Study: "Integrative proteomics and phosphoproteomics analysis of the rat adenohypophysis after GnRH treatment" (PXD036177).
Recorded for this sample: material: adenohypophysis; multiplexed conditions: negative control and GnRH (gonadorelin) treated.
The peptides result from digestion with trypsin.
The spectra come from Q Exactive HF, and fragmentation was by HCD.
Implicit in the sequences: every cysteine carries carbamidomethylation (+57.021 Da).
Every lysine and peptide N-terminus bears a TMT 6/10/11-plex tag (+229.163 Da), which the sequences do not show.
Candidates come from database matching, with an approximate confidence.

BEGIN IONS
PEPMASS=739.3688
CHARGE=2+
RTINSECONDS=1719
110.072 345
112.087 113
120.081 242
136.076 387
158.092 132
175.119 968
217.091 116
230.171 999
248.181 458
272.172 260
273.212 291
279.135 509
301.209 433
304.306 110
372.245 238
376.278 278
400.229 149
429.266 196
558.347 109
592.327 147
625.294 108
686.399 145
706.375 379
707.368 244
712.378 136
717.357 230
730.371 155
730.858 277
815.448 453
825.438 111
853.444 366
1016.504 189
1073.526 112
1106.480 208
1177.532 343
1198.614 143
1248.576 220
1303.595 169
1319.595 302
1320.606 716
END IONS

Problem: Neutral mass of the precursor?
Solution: 1476.723 Da, calculated as (m/z − 1.00728) × 2.

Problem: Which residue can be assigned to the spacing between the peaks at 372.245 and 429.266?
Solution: Here the gap is 57.021, a match for glycine (G) with its residue mass of 57.021.

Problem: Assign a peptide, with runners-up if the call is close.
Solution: AAGYNFYGTER
Certainty: 99%

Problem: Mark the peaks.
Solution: 230.171 whole tag, 175.119 y1, 301.209 b1, 136.076 imm Y, 706.375 b5, 853.444 b6, 1177.532 y10, 273.212 a1, 730.858 p-17(2+), 120.081 imm F, 372.245 b2, 1106.480 y9, 429.266 b3, 1016.504 b7, 730.371 p-18(2+), 592.327 b4, 158.092 y1-17, 112.087 imm R-17, 1073.526 b8, 625.294 y5

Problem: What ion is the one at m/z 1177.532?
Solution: The identity of the m/z 1177.532 peak is y10: the last 10 residues (AGYNFYGTER), charge 1+.

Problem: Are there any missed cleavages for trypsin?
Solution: None were missed.